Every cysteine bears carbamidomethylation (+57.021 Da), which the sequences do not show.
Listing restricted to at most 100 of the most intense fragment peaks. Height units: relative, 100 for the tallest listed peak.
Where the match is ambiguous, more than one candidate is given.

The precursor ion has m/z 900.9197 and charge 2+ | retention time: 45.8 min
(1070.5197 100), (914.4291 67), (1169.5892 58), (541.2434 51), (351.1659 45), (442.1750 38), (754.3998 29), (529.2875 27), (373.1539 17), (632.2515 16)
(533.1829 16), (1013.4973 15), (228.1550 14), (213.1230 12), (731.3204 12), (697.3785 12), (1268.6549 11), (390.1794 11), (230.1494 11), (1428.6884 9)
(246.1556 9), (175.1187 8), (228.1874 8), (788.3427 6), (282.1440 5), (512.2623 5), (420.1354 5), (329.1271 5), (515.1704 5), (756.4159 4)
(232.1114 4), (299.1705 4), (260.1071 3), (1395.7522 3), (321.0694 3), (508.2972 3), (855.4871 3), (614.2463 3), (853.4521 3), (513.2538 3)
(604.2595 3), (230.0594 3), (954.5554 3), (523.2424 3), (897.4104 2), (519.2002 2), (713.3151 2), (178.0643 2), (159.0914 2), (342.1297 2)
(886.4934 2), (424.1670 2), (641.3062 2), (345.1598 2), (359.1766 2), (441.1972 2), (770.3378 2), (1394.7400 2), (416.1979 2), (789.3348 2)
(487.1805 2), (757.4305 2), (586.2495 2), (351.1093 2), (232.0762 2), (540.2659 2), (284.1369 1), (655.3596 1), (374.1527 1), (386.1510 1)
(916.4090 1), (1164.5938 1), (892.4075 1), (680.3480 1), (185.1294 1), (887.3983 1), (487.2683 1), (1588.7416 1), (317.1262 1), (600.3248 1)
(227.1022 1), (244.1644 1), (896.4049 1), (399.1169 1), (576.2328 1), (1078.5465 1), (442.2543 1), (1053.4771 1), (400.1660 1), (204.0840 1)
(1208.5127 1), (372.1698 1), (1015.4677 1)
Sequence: (fo)-LACCVVGVCGPAPWAR, highly likely, 85%
Chemical formula: C77H121N23O21S3; Calculated monoisotopic mass: 1799.8270 Da; Bond coverage: 13 of 15; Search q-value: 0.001; Protein's organism: Equus caballus; Observed mass: 1799.825 Da
Labelled peaks: y10 = 1070.5197, y8 = 914.4291, y11 = 1169.5892, y7 = 754.3998, y4 = 529.2875, b3 = 373.1539, b5 = 632.2515, b4 = 533.1829, y9 = 1013.4973, b2 = 213.1230, b6 = 731.3204, y6 = 697.3785, y12 = 1268.6549, y13 = 1428.6884, y2 = 246.1556, y1 = 175.1187, b7 = 788.3427, y4-NH3 = 512.2623, int. CCV = 420.1354, b4-H2O = 515.1704, int. CV-CO = 232.1114, int. CV = 260.1071, int. CC = 321.0694, b5-H2O = 614.2463, a5 = 604.2595, y8-NH3 = 897.4104, b6-H2O = 713.3151, Imm-W = 159.0914, a3 = 345.1598, int. CVV = 359.1766, b7-H2O = 770.3378, int. CVVG = 416.1979, int. AC = 232.0762, int. PW = 284.1369, int. CGPA = 386.1510, parent-NH3 2+ = 892.4075, y6-NH3 = 680.3480, a2 = 185.1294, int. GVC = 317.1262, y5 = 600.3248

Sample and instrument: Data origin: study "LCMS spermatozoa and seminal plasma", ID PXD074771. Sample from Equus caballus. Sample conditions: material: seminal plasma. Protein cleavage by trypsin. Peptides were fragmented with HCD and the spectra were recorded on Q Exactive HF.